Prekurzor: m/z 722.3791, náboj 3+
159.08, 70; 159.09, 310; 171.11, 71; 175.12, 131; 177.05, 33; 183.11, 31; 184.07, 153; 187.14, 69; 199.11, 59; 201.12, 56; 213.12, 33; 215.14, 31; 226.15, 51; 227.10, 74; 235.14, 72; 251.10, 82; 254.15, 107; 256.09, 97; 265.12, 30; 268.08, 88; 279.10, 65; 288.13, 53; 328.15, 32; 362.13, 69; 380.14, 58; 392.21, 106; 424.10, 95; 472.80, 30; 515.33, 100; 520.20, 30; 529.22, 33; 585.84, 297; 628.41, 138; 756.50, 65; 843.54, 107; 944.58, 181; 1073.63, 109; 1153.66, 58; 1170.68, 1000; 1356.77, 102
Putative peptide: GTLGTDYTWPETSKIQVLR [near certain]
Molecular formula: C97H153N25O31
Error: -0.4 ppm
Matched intensity: 80%
Bond coverage: 10 of 18
Peptide ends: one end was not made by the enzyme
Residues whose order the peaks leave open: G1-T2, L3-T8, Q16-L18
Matched peaks: {"175.12": "y1", "515.33": "y4", "628.41": "y5", "756.50": "y6", "843.54": "y7", "944.58": "y8", "472.80": "y8²⁺", "1073.63": "y9", "1170.68": "y10", "585.84": "y10²⁺", "1356.77": "y11", "159.08": "b2", "1153.66": "y10-NH3", "254.15": "b3-H2O", "171.11": "LG internal", "187.14": "TL-CO internal", "199.11": "PE-CO internal", "215.14": "TL internal", "227.10": "PE internal", "251.10": "DY-CO internal", "265.12": "YT internal", "279.10": "DY internal", "288.13": "TW internal", "328.15": "PET internal", "362.13": "TDY-H2O internal", "380.14": "TDY internal", "159.09": "Imm-W"}

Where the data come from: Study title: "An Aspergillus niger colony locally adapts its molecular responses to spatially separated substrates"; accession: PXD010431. Source species: Aspergillus niger. The study asks whether a single Aspergillus niger colony adapts its molecular responses locally when different parts of it grow on spatially separated carbon substrates (glucose, wheat bran, sugar beet pulp). Colony sections were profiled by transcriptomics, proteomics and metabolomics; this dataset holds a proteomics run. Experimental condition: extract: tryptic peptides. Peptides were produced with trypsin as the protease. What were the spectra measured on? Q Exactive.